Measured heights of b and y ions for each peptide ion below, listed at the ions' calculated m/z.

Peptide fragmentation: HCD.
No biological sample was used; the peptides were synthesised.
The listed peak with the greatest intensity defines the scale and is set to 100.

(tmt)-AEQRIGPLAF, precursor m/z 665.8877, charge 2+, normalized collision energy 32
• 166.0863		31.6 <y1>
• 237.1234		28.1 <y2>
• 301.2073		36.8 <b1>
• 414.2505		8.8 <b5 2+>
• 430.2499		75.4 <b2>
• 442.7612		14.0 <b6 2+>
• 447.2602		19.3 <y4>
• 491.2876		14.0 <b7 2+>
• 547.8296		73.7 <b8 2+>
• 558.3085		19.3 <b3>
• 583.3481		100.0 <b9 2+>
• 617.3657		12.3 <y6>
• 884.5151		21.1 <b6>
• 901.5254		86.0 <y8>
• 1030.5680		43.8 <y9>
• 1094.6520		10.5 <b8>

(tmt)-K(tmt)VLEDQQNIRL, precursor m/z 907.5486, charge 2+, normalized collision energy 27
• 288.2030		5.0 <y2>
• 401.2871		5.0 <y3>
• 515.3300		3.0 <y4>
• 587.4281		17.0 <b1>
• 686.4965		6.0 <b2>
• 707.4088		11.0 <b8 2+>
• 763.9507		10.0 <b9 2+>
• 771.4471		100.0 <y6>
• 799.5806		4.0 <b3>
• 842.0013		31.0 <b10 2+>
• 886.4741		16.0 <y7>
• 928.6232		14.0 <b4>
• 1015.5167		4.0 <y8>
• 1043.6501		81.0 <b5>
• 1128.6007		6.0 <y9>
• 1171.7087		3.0 <b6>
• 1227.6692		10.0 <y10>

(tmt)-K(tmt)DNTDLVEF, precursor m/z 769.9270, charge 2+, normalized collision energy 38
• 166.0863		4.0 <y1>
• 459.2765		2.0 <b4 2+>
• 516.7899		100.0 <b5 2+>
• 573.3320		16.0 <b6 2+>
• 622.8661		4.0 <b7 2+>
• 687.3875		2.0 <b8 2+>
• 702.4550		1.0 <b2>
• 1032.5726		5.0 <b5>
• 1145.6566		1.0 <b6>

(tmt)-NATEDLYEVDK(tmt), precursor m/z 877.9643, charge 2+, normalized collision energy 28
• 344.2131		19.0 <b1>
• 376.2757		100.0 <y1>
• 415.2502		17.0 <b2>
• 491.3027		20.0 <y2>
• 516.2979		12.0 <b3>
• 590.3711		20.0 <y3>
• 645.3405		17.0 <b4>
• 719.4137		15.0 <y4>
• 760.3675		67.0 <b5>
• 873.4515		21.0 <b6>
• 882.4770		16.0 <y5>
• 995.5611		39.0 <y6>
• 1036.5149		13.0 <b7>
• 1110.5880		12.0 <y7>
• 1165.5575		19.0 <b8>
• 1239.6306		6.0 <y8>
• 1264.6259		9.0 <b9>
• 1340.6783		9.0 <y9>
• 1379.6528		30.0 <b10>
• 1411.7155		6.0 <y10>

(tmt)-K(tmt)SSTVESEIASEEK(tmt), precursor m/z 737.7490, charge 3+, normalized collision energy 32
• 294.2177		1.4 <b1 2+>
• 337.7337		1.4 <b2 2+>
• 376.2757		18.6 <y1>
• 381.2497		2.9 <b3 2+>
• 431.7736		12.9 <b4 2+>
• 481.3078		14.3 <b5 2+>
• 505.3183		22.9 <y2>
• 545.8290		34.3 <b6 2+>
• 587.4281		2.9 <b1>
• 589.3451		24.3 <b7 2+>
• 634.3609		15.7 <y3>
• 653.8664		100.0 <b8 2+>
• 710.4084		41.4 <b9 2+>
• 721.3929		48.6 <y4>
• 745.9269		25.7 <b10 2+>
• 789.4430		5.7 <b11 2+>
• 792.4301		52.9 <y5>
• 853.9643		2.9 <b12 2+>
• 862.5399		2.9 <b4>
• 905.5141		12.9 <y6>
• 918.4856		2.9 <b13 2+>
• 961.6083		2.9 <b5>
• 1034.5568		2.9 <y7>
• 1090.6509		2.9 <b6>
• 1121.5887		5.7 <y8>
• 1250.6313		2.9 <y9>
• 1306.7255		5.7 <b8>

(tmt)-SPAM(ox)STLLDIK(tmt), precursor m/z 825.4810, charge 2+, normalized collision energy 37
• 317.2022		64.0 <b1>
• 376.2757		53.0 <y1>
• 414.2550		2.0 <b2>
• 485.2921		18.0 <b3>
• 489.3598		100.0 <y2>
• 604.3867		31.0 <y3>
• 632.3275		3.0 <b4>
• 667.3835		1.0 <y10 2+>
• 717.4708		22.0 <y4>
• 719.3596		3.0 <b5>
• 820.4072		3.0 <b6>
• 830.5549		16.0 <y5>
• 931.6025		16.0 <y6>
• 933.4913		3.0 <b7>
• 1018.6346		13.0 <y7>
• 1046.5753		2.0 <b8>
• 1161.6023		6.0 <b9>
• 1274.6864		1.0 <b10>

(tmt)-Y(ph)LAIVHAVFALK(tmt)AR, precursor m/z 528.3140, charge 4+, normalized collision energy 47
• 175.1190		20.0 <y1>
• 246.1561		2.0 <y2>
• 394.2712		6.0 <y5 2+>
• 414.5942		5.0 <y9 3+>
• 467.8054		12.0 <y6 2+>
• 473.1999		41.0 <b1>
• 503.7699		5.0 <b6 2+>
• 517.3396		20.0 <y7 2+>
• 539.2884		3.0 <b7 2+>
• 552.8582		34.0 <y8 2+>
• 586.2839		52.0 <b2>
• 603.4139		3.0 <y3>
• 621.3876		7.0 <y9 2+>
• 657.3210		100.0 <b3>
• 716.4980		5.0 <y4>
• 770.4051		38.0 <b4>
• 787.5352		6.0 <y5>
• 869.4735		16.0 <b5>
• 934.6036		11.0 <y6>
• 1033.6720		7.0 <y7>
• 1104.7091		5.0 <y8>

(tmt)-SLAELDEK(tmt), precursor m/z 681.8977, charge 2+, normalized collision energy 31
• 317.2022		29.0 <b1>
• 376.2757		28.0 <y1>
• 430.2863		28.0 <b2>
• 501.3234		29.0 <b3>
• 505.3183		94.0 <y2>
• 620.3453		23.0 <y3>
• 630.3660		47.0 <b4>
• 733.4293		32.0 <y4>
• 743.4501		20.0 <b5>
• 858.4770		100.0 <b6>
• 862.4719		30.0 <y5>
• 933.5090		49.0 <y6>
• 987.5196		22.0 <b7>
• 1046.5931		26.0 <y7>

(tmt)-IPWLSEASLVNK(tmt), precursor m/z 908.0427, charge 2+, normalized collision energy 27
• 343.2543		100.0 <b1>
• 376.2757		5.0 <y1>
• 440.3070		1.0 <b2>
• 490.3187		11.0 <y2>
• 589.3871		7.0 <y3>
• 626.3864		3.0 <b3>
• 702.4711		2.0 <y4>
• 736.9192		30.0 <y11 2+>
• 739.4704		6.0 <b4>
• 789.5032		5.0 <y5>
• 826.5024		2.0 <b5>
• 860.5403		6.0 <y6>
• 955.5450		2.0 <b6>
• 989.5829		2.0 <y7>
• 1076.6149		7.0 <y8>
• 1189.6990		2.0 <y9>
• 1325.7666		2.0 <b10>
• 1472.8311		29.0 <y11>

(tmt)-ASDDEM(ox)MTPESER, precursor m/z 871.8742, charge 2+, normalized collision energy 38
• 175.1190		74.0 <y1>
• 301.2073		43.0 <b1>
• 304.1616		9.0 <y2>
• 388.2393		16.0 <b2>
• 391.1936		50.0 <y3>
• 503.2663		65.0 <b3>
• 617.2889		59.0 <y5>
• 618.2932		100.0 <b4>
• 718.3366		11.0 <y6>
• 747.3358		40.0 <b5>
• 849.3771		14.0 <y7>
• 894.3712		9.0 <b6>
• 1025.4117		3.0 <b7>
• 1126.4594		3.0 <b8>

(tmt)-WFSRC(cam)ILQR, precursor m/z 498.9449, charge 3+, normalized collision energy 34
• 175.1190		100.0 <y1>
• 208.6344		5.0 <y3 2+>
• 303.1775		28.0 <y2>
• 345.1918		9.0 <y5 2+>
• 403.7292		49.0 <b4 2+>
• 416.2616		94.0 <y3>
• 423.2423		4.0 <y6 2+>
• 466.7584		6.0 <y7 2+>
• 483.7445		36.0 <b5 2+>
• 529.3456		46.0 <y4>
• 540.2925		82.0 <y8 2+>
• 563.3179		39.0 <b2>
• 596.8286		82.0 <b7 2+>
• 650.3500		18.0 <b3>
• 660.8578		92.0 <b8 2+>
• 689.3763		54.0 <y5>

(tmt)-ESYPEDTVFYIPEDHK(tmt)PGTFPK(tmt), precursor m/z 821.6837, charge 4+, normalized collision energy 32
• 359.2128		3.0 <b1>
• 376.2757		15.0 <y1>
• 438.2631		2.0 <y6 2+>
• 457.2834		2.0 <y8 3+>
• 473.3285		14.0 <y2>
• 570.9908		15.0 <y11 3+>
• 608.6855		2.0 <y12 3+>
• 609.3082		16.0 <b3>
• 616.8920		5.0 <y7 2+>
• 685.4214		20.0 <y8 2+>
• 712.0627		4.0 <y14 3+>
• 742.9349		6.0 <y9 2+>
• 807.4562		9.0 <y10 2+>
• 835.4035		5.0 <b5>
• 855.9826		100.0 <y11 2+>
• 875.5188		19.0 <y6>
• 912.5247		15.0 <y12 2+>
• 950.4305		11.0 <b6>
• 994.0563		14.0 <y13 2+>
• 1051.4781		11.0 <b7>
• 1067.5905		19.0 <y14 2+>
• 1150.5465		16.0 <b8>
• 1297.6150		11.0 <b9>
• 1460.6783		4.0 <b10>

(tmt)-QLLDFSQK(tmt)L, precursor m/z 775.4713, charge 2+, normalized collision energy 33
• 358.2288		100.0 <b1>
• 471.3128		53.0 <b2>
• 489.3598		21.0 <y2>
• 584.3969		31.0 <b3>
• 617.4184		11.0 <y3>
• 699.4238		74.0 <b4>
• 704.4504		21.0 <y4>
• 709.9240		39.0 <b8 2+>
• 846.4922		9.0 <b5>
• 851.5188		43.0 <y5>
• 933.5243		5.0 <b6>
• 966.5458		20.0 <y6>
• 1061.5829		6.0 <b7>
• 1079.6299		19.0 <y7>
• 1192.7139		18.0 <y8>